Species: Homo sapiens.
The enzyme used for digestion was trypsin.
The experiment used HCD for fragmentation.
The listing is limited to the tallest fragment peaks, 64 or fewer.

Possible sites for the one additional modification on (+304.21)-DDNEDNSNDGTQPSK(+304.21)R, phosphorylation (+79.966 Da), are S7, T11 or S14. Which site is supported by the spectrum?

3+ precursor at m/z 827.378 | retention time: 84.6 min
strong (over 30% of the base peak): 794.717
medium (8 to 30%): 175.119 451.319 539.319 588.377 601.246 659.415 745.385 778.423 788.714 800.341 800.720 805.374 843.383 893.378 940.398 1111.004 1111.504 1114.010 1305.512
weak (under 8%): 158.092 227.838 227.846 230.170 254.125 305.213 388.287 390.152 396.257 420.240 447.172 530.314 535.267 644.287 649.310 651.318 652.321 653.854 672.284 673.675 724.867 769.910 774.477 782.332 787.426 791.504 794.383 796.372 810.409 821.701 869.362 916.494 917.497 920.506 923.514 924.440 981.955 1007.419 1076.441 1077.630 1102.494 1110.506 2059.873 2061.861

The position is S7, as in (+304.21)-DDNEDNS(+79.97)NDGTQPSK(+304.21)R. There is a fit between y7++ at 539.319, y9++ at 653.854 and y7 at 1077.630 and S7, and none between y7++ at 539.319, y9++ at 653.854 and y7 at 1077.630 and T11. The modification must be on S7, not on S14, to fit y7++ at 539.319, y4 at 791.504 and y7 at 1077.630.

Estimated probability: 99%
Matched peaks: 158.092: y1-NH3, 175.119: y1, 305.213: whole tag, 396.257: y4++, 420.240: b1, 530.314: y7-H2O++, 535.267: b2, 539.319: y7++, 649.310: b3, 653.854: y9++, 745.385: y11-H3PO4++, 774.477: y4-NH3, 791.504: y4, 794.717: prec-H3PO4+++, 821.701: prec-NH3+++, 893.378: b5, 924.440: y14-H3PO4++, 981.955: y15-H3PO4++, 1007.419: b6, 1076.441: b7-H3PO4, 1077.630: y7, 1305.512: b9-H3PO4